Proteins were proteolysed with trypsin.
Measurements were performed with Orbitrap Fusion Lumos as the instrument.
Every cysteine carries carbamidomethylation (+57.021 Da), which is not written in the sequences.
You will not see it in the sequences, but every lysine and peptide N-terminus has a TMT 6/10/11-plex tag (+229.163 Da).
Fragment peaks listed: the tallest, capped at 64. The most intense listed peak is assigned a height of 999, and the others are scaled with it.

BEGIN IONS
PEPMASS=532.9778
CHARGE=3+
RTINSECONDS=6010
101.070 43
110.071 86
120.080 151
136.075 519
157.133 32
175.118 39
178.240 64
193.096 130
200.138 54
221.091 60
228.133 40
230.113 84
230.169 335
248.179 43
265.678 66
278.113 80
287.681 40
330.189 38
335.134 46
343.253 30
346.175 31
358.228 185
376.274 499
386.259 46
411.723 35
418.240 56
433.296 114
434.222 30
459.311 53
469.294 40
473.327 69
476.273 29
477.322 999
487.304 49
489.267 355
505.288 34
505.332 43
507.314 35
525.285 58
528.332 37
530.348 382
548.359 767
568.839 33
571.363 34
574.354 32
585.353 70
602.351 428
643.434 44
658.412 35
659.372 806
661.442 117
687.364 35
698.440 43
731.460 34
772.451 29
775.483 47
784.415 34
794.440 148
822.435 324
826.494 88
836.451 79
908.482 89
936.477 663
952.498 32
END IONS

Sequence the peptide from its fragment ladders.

At charge 3+, a precursor m/z of 532.9778 gives a neutral mass of 1595.912 Da.

y ions, from the C-terminus, starting at water plus a proton (19.018):
y1 376.274: +357.256 = K(+229.16)
y2 477.322: +101.048 = T
y3 548.359: +71.037 = A
y4 661.442: +113.083 = L/I
y5 775.483: +114.041 = N
Gap from the last y ion to MH+: 821.44 = a gap of unknown composition

Beginning at a proton (1.007), read the b ions from the N-terminus:
b1 358.228: +357.221 = Q with the terminal +229.16
b2 489.267: +131.039 = M
b3 602.351: +113.084 = L/I
b4 659.372: +57.021 = G
b5 822.435: +163.063 = Y
b6 936.477: +114.042 = N

The peptide matched here is QMIGYNLATK; its mass is calculated as 1595.911 Da. Note that the steps do not separate L from I.

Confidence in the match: secure, 99%
Peak identities: 101.070 imm Q, 136.075 imm Y, 193.096 internal GY-CO, 200.138 internal NL-CO, 221.091 internal GY, 228.133 internal NL, 230.169 cleaved tag, 265.678 y3-H2O++, 278.113 internal YN, 335.134 internal GYN, 358.228 b1, 376.274 y1, 459.311 y2-H2O, 477.322 y2, 489.267 b2, 530.348 y3-H2O, 548.359 y3, 574.354 a3, 602.351 b3, 643.434 y4-H2O, 659.372 b4, 661.442 y4, 775.483 y5, 794.440 a5, 822.435 b5, 908.482 a6, 936.477 b6